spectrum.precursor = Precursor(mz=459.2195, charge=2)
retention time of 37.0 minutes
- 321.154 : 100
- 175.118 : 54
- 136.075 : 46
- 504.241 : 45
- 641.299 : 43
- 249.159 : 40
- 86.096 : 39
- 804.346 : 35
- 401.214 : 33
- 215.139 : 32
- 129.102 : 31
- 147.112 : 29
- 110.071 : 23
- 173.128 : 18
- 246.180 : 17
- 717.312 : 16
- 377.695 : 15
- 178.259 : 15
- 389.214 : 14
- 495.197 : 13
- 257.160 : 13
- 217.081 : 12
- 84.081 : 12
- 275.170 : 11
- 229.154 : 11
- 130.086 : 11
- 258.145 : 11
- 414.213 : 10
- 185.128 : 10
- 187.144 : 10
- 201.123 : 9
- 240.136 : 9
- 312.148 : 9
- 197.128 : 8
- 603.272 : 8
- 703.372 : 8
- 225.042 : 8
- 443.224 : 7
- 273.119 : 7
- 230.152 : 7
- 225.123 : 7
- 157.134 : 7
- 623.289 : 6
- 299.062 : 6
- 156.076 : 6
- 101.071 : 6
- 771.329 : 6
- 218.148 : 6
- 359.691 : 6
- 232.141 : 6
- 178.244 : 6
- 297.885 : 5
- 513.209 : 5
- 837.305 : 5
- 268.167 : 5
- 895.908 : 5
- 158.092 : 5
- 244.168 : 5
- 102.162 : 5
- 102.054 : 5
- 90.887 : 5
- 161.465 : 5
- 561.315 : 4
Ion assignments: y1 = 175.118; y3 = 401.214; y5 = 603.272; y6 = 717.312; y7 = 804.346; b2 = 201.123; y1-NH3 = 158.092; a2 = 173.128; immonium L/I = 86.096; immonium E = 102.054
First choice: ISNSDPER
Certainty: 95%
Modifications: none | Chemical formula: C36H60N12O16 | Calculated monoisotopic mass: 916.4250 Da | Precursor mass error: -0.6 ppm | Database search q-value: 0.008 | Order not shown by the fragments: S4-D5, P6-E7

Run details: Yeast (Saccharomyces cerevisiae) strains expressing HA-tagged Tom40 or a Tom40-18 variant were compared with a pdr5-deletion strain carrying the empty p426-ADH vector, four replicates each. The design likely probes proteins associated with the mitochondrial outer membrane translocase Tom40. Conditions of this sample: organism: Saccharomyces cerevisiae. Proteolysis was carried out with trypsin. How were the ions fragmented? By HCD.